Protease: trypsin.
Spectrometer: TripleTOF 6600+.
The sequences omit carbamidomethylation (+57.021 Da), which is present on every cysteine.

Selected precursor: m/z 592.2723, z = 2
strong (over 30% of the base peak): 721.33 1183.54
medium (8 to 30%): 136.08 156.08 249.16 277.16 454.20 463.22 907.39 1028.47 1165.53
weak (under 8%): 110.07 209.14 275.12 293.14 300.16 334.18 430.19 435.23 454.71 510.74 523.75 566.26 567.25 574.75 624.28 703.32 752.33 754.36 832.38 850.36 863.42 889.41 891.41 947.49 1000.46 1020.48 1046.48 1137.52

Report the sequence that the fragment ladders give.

Precursor m/z 592.2723, charge 2+, neutral mass 1182.530 Da.

y series (read from the C-terminus; start 19.018, water plus a proton):
y1 156.08: +137.06 = H
y2 293.14: +137.06 = H
y3 430.19: +137.05 = H
y4 567.25: +137.06 = H
y5 624.28: +57.03 = G
y6 721.33: +97.05 = P
y7 850.36: +129.03 = E
y8 907.39: +57.03 = G
y9 1020.48: +113.09 = L/I
Mass difference, last y ion to MH+: 163.06 = Y

For the b series, read from the N-terminus and start from a proton (1.007):
b2 277.16: +276.15 = tentatively L/I + Y, order unknown
b3 334.18: +57.02 = G
b4 463.22: +129.04 = E
b 754.36: +291.14 = tentatively K + Y, or Q + Y, order unknown
b 891.41: +137.05 = H
b 1028.47: +137.06 = H
From the final b ion to the full peptide (MH+, water subtracted): 137.06 = H

It matches YLGEPGHHHH, which is 1182.532 Da by calculation. The mass differences alone cannot distinguish L from I.

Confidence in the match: 99%
What each peak is:
1183.54 prec
721.33 y6
907.39 y8
249.16 a2
277.16 b2
463.22 b4
1028.47 b9
156.08 y1
454.20 y8++
136.08 Y immonium
510.74 y9++
435.23 a4
566.26 int. PGHHH
334.18 b3
110.07 H immonium
430.19 y3
275.12 y2-H2O
891.41 b8
754.36 b7
293.14 y2
850.36 y7
624.28 y5
1020.48 y9
567.25 y4